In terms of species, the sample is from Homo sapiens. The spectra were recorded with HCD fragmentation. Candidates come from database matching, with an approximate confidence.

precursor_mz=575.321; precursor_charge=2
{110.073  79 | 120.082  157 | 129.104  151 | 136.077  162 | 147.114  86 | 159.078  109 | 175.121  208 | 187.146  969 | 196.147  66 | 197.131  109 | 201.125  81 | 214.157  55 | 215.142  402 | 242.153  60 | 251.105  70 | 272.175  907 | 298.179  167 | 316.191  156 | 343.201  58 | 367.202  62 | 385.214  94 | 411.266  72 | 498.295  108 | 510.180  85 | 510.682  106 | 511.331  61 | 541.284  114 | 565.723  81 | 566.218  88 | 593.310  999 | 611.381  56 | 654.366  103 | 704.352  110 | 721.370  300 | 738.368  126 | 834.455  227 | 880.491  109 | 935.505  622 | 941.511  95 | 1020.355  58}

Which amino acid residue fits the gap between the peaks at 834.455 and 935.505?
Difference 101.050, in line with threonine (T) (residue mass 101.048).

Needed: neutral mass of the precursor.
Applying (m/z − 1.00728) × 2 yields 1148.627 Da.

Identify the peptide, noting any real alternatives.
- TITLQPSSFR | 0.99

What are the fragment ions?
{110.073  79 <unassigned> | 120.082  157 <immonium F> | 129.104  151 <unassigned> | 136.077  162 <unassigned> | 147.114  86 <unassigned> | 159.078  109 <unassigned> | 175.121  208 <y1> | 187.146  969 <a2> | 196.147  66 <unassigned> | 197.131  109 <b2-H2O> | 201.125  81 <unassigned> | 214.157  55 <int LQ-CO> | 215.142  402 <b2> | 242.153  60 <int LQ> | 251.105  70 <unassigned> | 272.175  907 <unassigned> | 298.179  167 <b3-H2O> | 316.191  156 <b3> | 343.201  58 <int TLQ> | 367.202  62 <unassigned> | 385.214  94 <unassigned> | 411.266  72 <b4-H2O> | 498.295  108 <unassigned> | 510.180  85 <unassigned> | 510.682  106 <unassigned> | 511.331  61 <unassigned> | 541.284  114 <unassigned> | 565.723  81 <unassigned> | 566.218  88 <unassigned> | 593.310  999 <y5> | 611.381  56 <unassigned> | 654.366  103 <unassigned> | 704.352  110 <unassigned> | 721.370  300 <y6> | 738.368  126 <unassigned> | 834.455  227 <y7> | 880.491  109 <unassigned> | 935.505  622 <y8> | 941.511  95 <unassigned> | 1020.355  58 <unassigned>}